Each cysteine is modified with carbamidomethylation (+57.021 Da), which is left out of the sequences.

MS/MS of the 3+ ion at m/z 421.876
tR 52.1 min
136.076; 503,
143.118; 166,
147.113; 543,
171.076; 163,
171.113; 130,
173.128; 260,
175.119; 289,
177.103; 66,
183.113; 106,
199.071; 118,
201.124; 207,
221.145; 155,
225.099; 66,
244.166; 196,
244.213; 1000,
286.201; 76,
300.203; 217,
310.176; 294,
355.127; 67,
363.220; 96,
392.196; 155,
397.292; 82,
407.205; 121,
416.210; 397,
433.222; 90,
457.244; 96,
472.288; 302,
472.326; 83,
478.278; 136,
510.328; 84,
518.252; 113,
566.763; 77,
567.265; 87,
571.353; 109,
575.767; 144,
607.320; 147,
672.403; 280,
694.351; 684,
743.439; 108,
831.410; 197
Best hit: LDGFHSEGVFR
Match probability: 99%
Modified residues: none | Theoretical neutral mass: 1262.6044 Da | Explained intensity: 32% | Backbone bonds with an ion: 7 of 10 | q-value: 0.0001 | Protein match: RhoGAP domain containing protein (EHI_172130, C4MAE1) | Protein positions: 143-153 | Protein's organism: Entamoeba histolytica | Neutral mass: 1262.606 Da | Order taken from the database: G3-F4, G8-F10
Peak identities: y1+ at 175.119, y4+ at 478.278, y5+ at 607.320, y6+ at 694.351, y7+ at 831.410, y7++ at 416.210, y9++ at 518.252, y10++ at 575.767, y7-H2O++ at 407.205, y10-H2O++ at 566.763, a2+ at 201.124, y10-H2O++ isotope at 567.265

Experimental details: The material is from Entamoeba histolytica HM-1:IMSS. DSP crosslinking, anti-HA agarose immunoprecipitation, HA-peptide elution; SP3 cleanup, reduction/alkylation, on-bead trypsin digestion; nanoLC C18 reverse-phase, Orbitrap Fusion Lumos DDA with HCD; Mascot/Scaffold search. The sample: strain: HM-1:IMSS; material: trophozoites; genotype: HA-EhRacM overexpression; treatment: DSP crosslinking; medium: BIS medium; extract: anti-HA co-immunoprecipitation eluate. The proteins were cleaved with trypsin. Data acquired on Orbitrap Fusion Lumos.